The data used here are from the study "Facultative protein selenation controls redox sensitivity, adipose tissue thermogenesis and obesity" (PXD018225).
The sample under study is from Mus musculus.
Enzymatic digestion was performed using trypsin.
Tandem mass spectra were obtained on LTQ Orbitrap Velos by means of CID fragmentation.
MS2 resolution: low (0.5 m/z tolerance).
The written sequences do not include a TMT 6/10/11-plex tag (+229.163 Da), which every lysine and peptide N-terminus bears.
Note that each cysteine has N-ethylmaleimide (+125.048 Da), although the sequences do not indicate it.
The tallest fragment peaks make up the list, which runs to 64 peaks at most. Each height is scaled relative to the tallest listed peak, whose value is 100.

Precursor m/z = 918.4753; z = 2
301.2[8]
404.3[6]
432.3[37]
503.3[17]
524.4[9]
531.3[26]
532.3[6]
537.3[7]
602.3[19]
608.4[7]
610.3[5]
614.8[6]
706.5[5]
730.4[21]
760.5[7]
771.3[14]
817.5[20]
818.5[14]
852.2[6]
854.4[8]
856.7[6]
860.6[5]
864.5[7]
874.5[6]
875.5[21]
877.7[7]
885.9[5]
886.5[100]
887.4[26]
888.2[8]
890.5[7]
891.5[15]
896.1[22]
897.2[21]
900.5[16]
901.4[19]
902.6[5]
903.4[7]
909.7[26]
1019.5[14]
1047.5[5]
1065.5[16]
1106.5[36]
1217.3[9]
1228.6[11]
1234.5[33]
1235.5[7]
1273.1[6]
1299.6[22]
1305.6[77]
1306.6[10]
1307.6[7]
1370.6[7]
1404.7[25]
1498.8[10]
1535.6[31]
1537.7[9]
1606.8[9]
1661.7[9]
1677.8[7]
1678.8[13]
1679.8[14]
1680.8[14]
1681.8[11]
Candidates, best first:
  AMVAQSTFYAAQYR | confident, 99%
Chemical formula: C80[13C]4H127N20[15N]O23S
Monoisotopic mass: 1834.9239 Da
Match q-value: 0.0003
Protein match: Exostosin-like 3 (Extl3, Q5DU26)
Order not shown by the fragments: T7-F8
Assignments:
b1: 301.2
a2: 404.3
b2: 432.3
a3: 503.3
b3: 531.3
b3 isotope: 532.3
y4: 537.3
b4: 602.3
y5: 608.4
b5: 730.4
y6: 771.3
b6: 817.5
a7: 890.5
b7-H2O: 900.5
b7-NH3 or y7-NH3: 901.4
prec-H2O++: 909.7
y8: 1019.5
b8-H2O: 1047.5
b8: 1065.5
y9: 1106.5
b9: 1228.6
y10: 1234.5
y10 isotope: 1235.5
b10: 1299.6
y11: 1305.6
y11 isotope: 1306.6
b11: 1370.6
y12: 1404.7
b12: 1498.8
y13: 1535.6
b13: 1661.7